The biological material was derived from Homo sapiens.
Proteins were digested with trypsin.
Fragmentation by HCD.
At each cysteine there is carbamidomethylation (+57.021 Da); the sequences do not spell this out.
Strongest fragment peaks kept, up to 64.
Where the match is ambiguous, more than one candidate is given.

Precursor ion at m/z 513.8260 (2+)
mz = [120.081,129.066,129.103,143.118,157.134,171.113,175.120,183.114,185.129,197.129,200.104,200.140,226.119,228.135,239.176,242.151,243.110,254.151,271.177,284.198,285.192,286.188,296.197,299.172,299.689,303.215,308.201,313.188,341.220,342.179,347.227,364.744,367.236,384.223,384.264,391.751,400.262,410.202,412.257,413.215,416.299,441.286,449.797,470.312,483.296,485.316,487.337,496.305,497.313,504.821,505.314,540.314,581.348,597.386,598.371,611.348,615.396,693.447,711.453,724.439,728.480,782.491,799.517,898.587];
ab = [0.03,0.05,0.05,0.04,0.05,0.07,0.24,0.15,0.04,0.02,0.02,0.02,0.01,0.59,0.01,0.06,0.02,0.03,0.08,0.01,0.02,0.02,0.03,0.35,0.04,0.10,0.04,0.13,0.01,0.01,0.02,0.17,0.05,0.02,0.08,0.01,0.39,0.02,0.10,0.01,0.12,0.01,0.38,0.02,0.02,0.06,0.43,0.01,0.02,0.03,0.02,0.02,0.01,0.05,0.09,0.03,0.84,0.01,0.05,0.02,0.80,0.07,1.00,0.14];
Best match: RAALQALKR, 85%; or anything else, 15%
Modifications: none | Molecular formula: C44H83N17O11 | Mass error: -8.1 ppm | Bond coverage: 7 of 8 | Observed mass: 1025.637 Da
Peak annotations:
* 799.517 = y7
* 615.396 = y5
* 728.480 = y6
* 487.337 = y4
* 400.262 = y7^2+
* 175.120 = y1
* 364.744 = y6^2+
* 313.188 = ALQ internal
* 416.299 = y3
* 303.215 = y2
* 598.371 = y5-NH3
* 782.491 = y7-NH3
* 242.151 = LQ internal
* 157.134 = AL-CO internal
* 711.453 = y6-NH3
* 299.689 = y5-NH3^2+
* 185.129 = AL internal
* 308.201 = y5^2+
* 200.104 = QA internal
* 470.312 = y4-NH3
* 286.188 = y2-NH3
* 505.314 = precursor-NH3^2+
* 384.223 = AALQ internal
* 391.751 = y7-NH3^2+
* 441.286 = QALK internal